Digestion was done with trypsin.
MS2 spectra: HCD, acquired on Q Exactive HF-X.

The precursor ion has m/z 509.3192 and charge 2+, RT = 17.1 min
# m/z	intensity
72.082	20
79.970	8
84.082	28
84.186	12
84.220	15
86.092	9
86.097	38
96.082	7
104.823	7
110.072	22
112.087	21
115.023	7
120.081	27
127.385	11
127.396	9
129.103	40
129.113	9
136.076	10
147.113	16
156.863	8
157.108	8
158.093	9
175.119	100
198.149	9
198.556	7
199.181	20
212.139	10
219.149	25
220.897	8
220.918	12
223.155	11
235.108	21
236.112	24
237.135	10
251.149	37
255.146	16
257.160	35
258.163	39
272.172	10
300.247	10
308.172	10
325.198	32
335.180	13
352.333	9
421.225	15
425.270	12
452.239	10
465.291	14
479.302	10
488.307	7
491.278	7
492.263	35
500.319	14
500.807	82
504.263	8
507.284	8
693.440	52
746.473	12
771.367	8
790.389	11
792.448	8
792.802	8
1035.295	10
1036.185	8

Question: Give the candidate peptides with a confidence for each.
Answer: {"APRPVPKPR": 0.98}

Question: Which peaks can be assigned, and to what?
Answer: immonium V = 72.082, immonium K-NH3 = 84.082, immonium R-NH3 = 112.087, immonium R = 129.113, y1-H2O = 157.108, y1-NH3 = 158.093, y1 = 175.119, y2-NH3 = 255.146, y2 = 272.172, b3-NH3 = 308.172, b3 = 325.198, y7 2+ = 425.270, y8-NH3 2+ = 465.291, precursor-H2O 2+ = 500.319, precursor-NH3 2+ = 500.807, y6 = 693.440, b7 = 746.473

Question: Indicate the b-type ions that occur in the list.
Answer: b3 and b7.